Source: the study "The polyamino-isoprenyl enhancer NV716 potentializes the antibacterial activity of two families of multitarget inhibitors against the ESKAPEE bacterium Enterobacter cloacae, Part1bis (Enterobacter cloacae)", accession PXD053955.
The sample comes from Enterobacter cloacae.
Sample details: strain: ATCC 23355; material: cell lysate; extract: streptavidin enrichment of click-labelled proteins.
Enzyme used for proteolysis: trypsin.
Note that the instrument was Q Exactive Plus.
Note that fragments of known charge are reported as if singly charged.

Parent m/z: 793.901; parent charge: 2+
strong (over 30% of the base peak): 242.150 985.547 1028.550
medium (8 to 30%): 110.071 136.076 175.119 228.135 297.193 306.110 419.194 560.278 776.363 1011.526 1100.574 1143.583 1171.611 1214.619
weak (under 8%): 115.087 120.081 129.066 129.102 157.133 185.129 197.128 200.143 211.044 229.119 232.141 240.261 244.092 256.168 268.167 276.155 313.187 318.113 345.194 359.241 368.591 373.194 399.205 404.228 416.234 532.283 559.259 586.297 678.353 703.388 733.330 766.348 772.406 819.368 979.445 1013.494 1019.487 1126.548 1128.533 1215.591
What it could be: {"AGLMADPEVK[+43.0058]QSAAR": "fairly confident"}
Elemental formula: C65H111N21O23S
Backbone bonds with an ion: 9 of 14
Species: Enterobacter cloacae
Observed mass: 1585.787 Da
Order not shown by the fragments: A1-G2, P7-V9, S12-A14
Explained peaks: y1 +R 175.119, y4 +SAA 404.228, y5 +Q 532.283, y6 +K[+43.0058] 703.388, y9 +PEV 1028.550, y10 +D 1143.583, y11 +A 1214.619, b2 +AG 129.066, b3 +L 242.150, b4 +M 373.194, b6 +AD 559.259, y9-NH3 1011.526, y10-NH3 1126.548, int EV 229.119, int MAD 318.113